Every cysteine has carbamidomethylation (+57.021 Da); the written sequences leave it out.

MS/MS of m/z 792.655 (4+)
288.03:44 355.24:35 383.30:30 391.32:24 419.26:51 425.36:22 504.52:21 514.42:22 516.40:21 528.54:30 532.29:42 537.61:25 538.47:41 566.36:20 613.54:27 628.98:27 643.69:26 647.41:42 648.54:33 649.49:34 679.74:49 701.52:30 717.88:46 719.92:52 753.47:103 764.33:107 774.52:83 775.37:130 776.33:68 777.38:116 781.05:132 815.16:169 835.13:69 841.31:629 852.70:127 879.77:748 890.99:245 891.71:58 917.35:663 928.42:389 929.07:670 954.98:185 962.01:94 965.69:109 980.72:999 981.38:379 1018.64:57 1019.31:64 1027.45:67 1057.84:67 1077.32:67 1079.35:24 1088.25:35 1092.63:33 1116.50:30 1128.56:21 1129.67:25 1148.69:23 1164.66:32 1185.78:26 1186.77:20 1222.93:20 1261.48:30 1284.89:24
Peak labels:
355.24	y3
928.42	y18^2+
1027.45	y20^2+
879.77	y26^3+
917.35	y27^3+
419.26	b4
532.29	b5
647.41	b6
841.31	y25^3+ or b8-H2O
Top hit: GTFIIDPDGVVQASEINADGIGRDASTLAHK (prob. 90%)
Mods: none
Calculated monoisotopic mass: 3166.5895 Da
Intensity explained: 34%
Bonds covered: 6 of 30
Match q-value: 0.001
Measured neutral mass: 3166.591 Da
Stretches of unproven order: G1-I4, P7-V11, Q12-A13, S14-L28, A29-K31

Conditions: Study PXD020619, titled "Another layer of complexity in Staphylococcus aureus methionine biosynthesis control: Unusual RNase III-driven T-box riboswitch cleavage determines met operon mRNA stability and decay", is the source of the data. This one is from Staphylococcus aureus subsp. aureus str. Newman. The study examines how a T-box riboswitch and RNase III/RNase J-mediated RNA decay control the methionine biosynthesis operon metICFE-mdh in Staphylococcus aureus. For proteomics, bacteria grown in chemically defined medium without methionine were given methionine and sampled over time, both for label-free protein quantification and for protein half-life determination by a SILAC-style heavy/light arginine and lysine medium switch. The sample: strain: Newman; material: cells; medium: chemically defined medium without methionine; treatment: methionine addition after methionine deprivation; dose: 10 mM methionine. Digestion was done with trypsin. Low-resolution MS/MS; allow 0.5 m/z on fragment masses.